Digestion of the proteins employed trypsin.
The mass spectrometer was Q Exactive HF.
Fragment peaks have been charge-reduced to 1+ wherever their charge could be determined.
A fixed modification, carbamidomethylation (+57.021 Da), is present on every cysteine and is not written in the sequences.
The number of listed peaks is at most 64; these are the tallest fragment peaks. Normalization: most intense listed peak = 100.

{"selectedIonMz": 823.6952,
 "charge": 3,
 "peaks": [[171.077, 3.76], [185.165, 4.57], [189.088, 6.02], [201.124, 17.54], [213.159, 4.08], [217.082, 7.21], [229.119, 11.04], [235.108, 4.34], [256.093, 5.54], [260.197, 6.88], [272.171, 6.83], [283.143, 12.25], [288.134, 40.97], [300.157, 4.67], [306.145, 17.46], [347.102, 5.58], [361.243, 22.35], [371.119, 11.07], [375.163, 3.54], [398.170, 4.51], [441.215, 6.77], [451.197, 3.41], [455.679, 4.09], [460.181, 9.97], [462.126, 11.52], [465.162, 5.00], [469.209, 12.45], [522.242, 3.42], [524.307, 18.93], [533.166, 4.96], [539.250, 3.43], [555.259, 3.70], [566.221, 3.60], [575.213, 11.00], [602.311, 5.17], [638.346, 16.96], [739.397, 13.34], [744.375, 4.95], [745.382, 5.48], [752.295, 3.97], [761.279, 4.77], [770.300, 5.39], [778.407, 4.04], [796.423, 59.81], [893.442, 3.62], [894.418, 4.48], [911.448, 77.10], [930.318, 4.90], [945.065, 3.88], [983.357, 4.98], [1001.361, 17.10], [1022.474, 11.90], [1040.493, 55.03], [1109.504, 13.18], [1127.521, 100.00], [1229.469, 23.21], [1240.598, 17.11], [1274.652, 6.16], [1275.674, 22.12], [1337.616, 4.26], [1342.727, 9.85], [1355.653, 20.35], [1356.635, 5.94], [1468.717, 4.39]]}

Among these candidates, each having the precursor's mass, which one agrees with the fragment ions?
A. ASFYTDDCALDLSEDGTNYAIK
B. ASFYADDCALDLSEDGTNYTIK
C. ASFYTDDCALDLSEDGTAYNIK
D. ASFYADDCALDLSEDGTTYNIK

B. Matching the b and y ions to the spectrum gives 4 for A, 18 for B, 4 for C and 16 for D.

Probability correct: 0.99
What each peak is:
260.197,y_2 +IK
361.243,y_3 +T
524.307,y_4 +Y
638.346,y_5 +N
739.397,y_6 +T
796.423,y_7 +G
911.448,y_8 +D
1040.493,y_9 +E
1127.521,y_10 +S
1240.598,y_11 +L
1355.653,y_12 +D
1468.717,y_13 +L
306.145,b_3 +ASF
469.209,b_4 +Y
770.300,b_7 +ADD
930.318,b_8 +C
1001.361,b_9 +A
1229.469,b_11 +LD
778.407,y_7-H2O
893.442,y_8-H2O
894.418,y_8-NH3
1022.474,y_9-H2O
1109.504,y_10-H2O
555.259,y_10-H2O++
1337.616,y_12-H2O
288.134,b_3-H2O
451.197,b_4-H2O
522.242,b_5-H2O
752.295,b_7-H2O
983.357,b_9-H2O
441.215,a_4
189.088,int. SE-CO
201.124,int. LS
217.082,int. SE
229.119,int. LD
235.108,int. SF
300.157,int. ALD
347.102,int. DCA
398.170,int. SFY
462.126,int. ADDC
465.162,int. YADD